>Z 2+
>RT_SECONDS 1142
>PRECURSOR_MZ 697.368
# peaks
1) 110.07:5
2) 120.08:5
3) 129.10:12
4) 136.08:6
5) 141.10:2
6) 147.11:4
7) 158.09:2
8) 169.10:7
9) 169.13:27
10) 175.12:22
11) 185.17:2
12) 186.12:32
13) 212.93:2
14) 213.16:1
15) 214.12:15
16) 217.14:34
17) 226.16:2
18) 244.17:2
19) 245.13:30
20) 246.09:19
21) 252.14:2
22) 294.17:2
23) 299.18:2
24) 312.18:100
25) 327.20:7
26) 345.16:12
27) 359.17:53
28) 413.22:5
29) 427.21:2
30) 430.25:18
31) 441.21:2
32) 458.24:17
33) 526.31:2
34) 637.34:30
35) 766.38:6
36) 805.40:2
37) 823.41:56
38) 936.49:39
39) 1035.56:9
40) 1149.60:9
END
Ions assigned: {"y1+": 175.12, "y2+": 312.18, "y3+": 427.21, "y5+": 637.34, "y6+": 766.38, "y7+": 823.41, "y8+": 936.49, "y9+": 1035.56, "y10+": 1149.60, "b2+": 245.13, "b3+": 359.17, "b4+": 458.24, "y1-NH3+": 158.09, "y2-H2O+": 294.17, "y7-H2O+": 805.40, "b4-NH3+": 441.21, "a2+": 217.14, "a4+": 430.25, "int(VI-CO)": 185.17, "int(NV-CO)": 186.12, "int(VI)": 213.16, "int(NV)": 214.12, "int(MN)": 246.09, "int(NVI)": 327.20, "int(MNV)": 345.16, "H immonium": 110.07}
Rank 1: IMNVIGEPIDHR, 99%
Modifications: none
Molecular formula: C60H100N18O18S
Matched intensity: 87%
Bond coverage: 9 of 11

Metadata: Digestion enzyme: trypsin. Tandem mass spectra were obtained on Q Exactive.